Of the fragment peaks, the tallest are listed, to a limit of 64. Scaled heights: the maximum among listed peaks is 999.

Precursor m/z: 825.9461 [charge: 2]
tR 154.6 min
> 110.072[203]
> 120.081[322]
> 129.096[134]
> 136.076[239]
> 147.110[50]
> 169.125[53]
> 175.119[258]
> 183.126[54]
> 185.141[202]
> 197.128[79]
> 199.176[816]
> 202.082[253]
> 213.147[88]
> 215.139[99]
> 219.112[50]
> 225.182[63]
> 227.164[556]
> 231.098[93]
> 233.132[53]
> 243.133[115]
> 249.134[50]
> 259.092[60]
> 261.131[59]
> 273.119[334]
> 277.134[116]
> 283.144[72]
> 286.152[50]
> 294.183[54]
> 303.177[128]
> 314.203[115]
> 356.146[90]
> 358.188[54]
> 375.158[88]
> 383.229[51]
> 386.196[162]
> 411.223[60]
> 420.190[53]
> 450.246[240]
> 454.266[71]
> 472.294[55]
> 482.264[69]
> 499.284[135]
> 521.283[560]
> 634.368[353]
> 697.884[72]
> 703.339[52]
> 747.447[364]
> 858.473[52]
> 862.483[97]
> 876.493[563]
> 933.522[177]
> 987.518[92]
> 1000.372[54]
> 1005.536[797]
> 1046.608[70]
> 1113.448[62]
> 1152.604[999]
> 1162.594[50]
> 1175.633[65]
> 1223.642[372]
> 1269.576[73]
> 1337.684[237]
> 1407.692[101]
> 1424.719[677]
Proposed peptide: LLSNAFEELIAFQR
Chance of being right: 99%
PTMs: none
Formula: C76H119N19O22
Precursor error: -0.0 ppm
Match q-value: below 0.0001
Protein match: DNA replication licensing factor MCM3 (MCM3, Q5ZMN2)
Position in protein: 66-79
Species: Gallus gallus
Ions assigned: y1 = 175.12; y2 = 303.18; y3 = 450.25; y4 = 521.28; y5 = 634.37; y6 = 747.45; y7 = 876.49; y8 = 1005.54; y9 = 1152.60; y10 = 1223.64; y11 = 1337.68; y12 = 1424.72; b3 = 314.20; b5 = 499.28; y2-NH3 = 286.15; y8-H2O = 987.52; y12-NH3 = 1407.69; b4-NH3 = 411.22; b5-NH3 = 482.26; int(SN) = 202.08; int(EL-CO) = 215.14; int(AF) = 219.11; int(EE-CO) = 231.10; int(EL) = 243.13; int(EE) = 259.09; int(SNA) = 273.12; int(SNAF) = 420.19; Imm-F = 120.08

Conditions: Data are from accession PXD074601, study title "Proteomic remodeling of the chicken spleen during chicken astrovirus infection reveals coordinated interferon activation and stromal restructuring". The sample material stems from Gallus gallus. The study asks how chicken astrovirus infection, linked to white chick syndrome, changes the spleen proteome. Twenty-one-day-old specific-pathogen-free White Leghorn chickens were orally infected with the virus or given PBS, and spleens taken 4 days later were compared by label-free quantitative proteomics and integrated with earlier RNA-seq data. The sample: strain: specific-pathogen-free White Leghorn; material: spleen; time: 4 days post-infection. The peptides result from digestion with trypsin. Instrument = Q Exactive.